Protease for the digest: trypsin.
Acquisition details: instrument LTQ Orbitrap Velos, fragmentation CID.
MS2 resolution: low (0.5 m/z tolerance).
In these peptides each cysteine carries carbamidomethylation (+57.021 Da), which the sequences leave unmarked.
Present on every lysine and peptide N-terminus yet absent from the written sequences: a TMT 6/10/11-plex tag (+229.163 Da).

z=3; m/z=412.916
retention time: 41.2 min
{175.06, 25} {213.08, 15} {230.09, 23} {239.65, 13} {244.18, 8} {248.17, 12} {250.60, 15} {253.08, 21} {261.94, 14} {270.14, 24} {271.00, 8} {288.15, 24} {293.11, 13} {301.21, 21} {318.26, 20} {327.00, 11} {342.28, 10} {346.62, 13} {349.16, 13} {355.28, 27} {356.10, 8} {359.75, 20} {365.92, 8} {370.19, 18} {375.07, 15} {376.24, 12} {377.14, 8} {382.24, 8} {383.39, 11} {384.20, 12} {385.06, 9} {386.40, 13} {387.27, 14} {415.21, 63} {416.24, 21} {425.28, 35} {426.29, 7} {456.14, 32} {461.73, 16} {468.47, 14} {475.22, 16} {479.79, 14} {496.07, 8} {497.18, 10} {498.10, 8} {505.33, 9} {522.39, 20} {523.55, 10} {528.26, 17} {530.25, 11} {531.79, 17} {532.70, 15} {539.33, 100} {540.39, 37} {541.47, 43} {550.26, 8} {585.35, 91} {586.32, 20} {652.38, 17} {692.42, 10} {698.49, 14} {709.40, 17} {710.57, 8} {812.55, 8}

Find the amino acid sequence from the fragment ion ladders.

A precursor at m/z 412.916 with charge 3+ means a neutral mass of 1235.726 Da.

y series (read from the C-terminus; start 19.018, water plus a proton):
y1 175.06: +156.04 = R
y2 288.15: +113.09 = L/I
y3 425.28: +137.13 = H
y4 539.33: +114.05 = N
y5 652.38: +113.05 = L/I
y6 709.40: +57.02 = G
Step from the last y ion to MH+: 527.33 = a gap, not read here

Reading from the N-terminal end, the b series starts at a proton (1.007):
b1 301.21: +300.20 = A with the terminal +229.16
b2 415.21: +114.00 = N
b3 528.26: +113.05 = L/I
b4 585.35: +57.09 = G
b5 698.49: +113.14 = L/I
b6 812.55: +114.06 = N
Going from the last b ion to the whole peptide (MH+ minus water): 406.17 = a gap, not read here

Spectrum assigned to ANIGLNHLR (calc. 1235.730 Da). The ladders do not distinguish L from I.

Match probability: 0.99
Ions assigned: {"539.33": "y4", "585.35": "b4", "415.21": "b2", "540.39": "y4 isotope", "425.28": "y3", "355.28": "y6++", "175.06": "y1", "288.15": "y2", "270.14": "y4++ or y2-H2O", "416.24": "b2 isotope", "301.21": "b1", "586.32": "b4 isotope", "531.79": "b8++", "652.38": "y5", "709.40": "y6", "528.26": "b3", "475.22": "b7++", "387.27": "a2", "698.49": "b5", "293.11": "b4++", "812.55": "b6", "710.57": "y6 isotope", "426.29": "y3 isotope"}